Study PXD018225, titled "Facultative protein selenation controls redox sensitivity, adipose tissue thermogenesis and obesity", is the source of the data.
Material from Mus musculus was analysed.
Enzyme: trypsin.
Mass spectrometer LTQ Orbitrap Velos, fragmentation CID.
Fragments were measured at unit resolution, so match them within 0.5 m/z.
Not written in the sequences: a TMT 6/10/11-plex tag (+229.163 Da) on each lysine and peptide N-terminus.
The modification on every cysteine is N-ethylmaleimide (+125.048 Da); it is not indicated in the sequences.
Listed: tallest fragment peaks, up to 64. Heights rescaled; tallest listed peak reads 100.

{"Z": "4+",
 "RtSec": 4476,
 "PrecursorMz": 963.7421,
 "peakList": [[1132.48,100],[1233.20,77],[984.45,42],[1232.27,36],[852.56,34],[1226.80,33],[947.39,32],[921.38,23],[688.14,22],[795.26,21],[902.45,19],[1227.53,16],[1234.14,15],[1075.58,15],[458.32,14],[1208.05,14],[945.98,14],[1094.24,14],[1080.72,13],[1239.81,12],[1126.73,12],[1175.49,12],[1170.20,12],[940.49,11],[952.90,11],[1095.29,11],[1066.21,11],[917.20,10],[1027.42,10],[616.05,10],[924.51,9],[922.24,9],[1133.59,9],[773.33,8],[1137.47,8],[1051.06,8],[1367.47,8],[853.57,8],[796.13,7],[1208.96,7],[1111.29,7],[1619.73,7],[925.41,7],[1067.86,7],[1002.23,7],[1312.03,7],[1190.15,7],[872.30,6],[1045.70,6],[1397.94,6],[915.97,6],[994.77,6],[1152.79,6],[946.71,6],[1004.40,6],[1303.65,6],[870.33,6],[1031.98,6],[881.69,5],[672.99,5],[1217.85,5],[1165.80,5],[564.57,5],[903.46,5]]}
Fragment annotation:
458.32 y4+
773.33 y7+
902.45 y8+
688.14 y10++
881.69 y13++
1190.15 y18++
1080.72 y23+++
1137.47 y25+++
616.05 b7++
672.99 b8++
795.26 b10++
852.56 b11++
917.20 b12++
1175.49 b16++
1239.81 b17++
984.45 b19+++
1027.42 b20+++
1094.24 b22+++
1208.05 b25+++
1226.80 b26+++
1066.21 y16-H2O++
945.98 y14++ or b18+++
1132.48 y17++ or b23+++
1170.20 b24+++ or y26+++
903.46 y8+ M+1
Call: NVGIFLKNEDDEEEEEEKDEAEDLLGR, 99%
Elemental formula: C156[13C]12H266N37[15N]3O62 | Precursor mass error: +4.9 ppm | Intensity explained: 50% | Backbone bonds with an ion: 17 of 26 | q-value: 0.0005 | Precursor neutral mass: 3850.939 Da | Order not fixed by the main ion series: N1-V2, G3-I4, F5-K7, K18-D19, A21-E22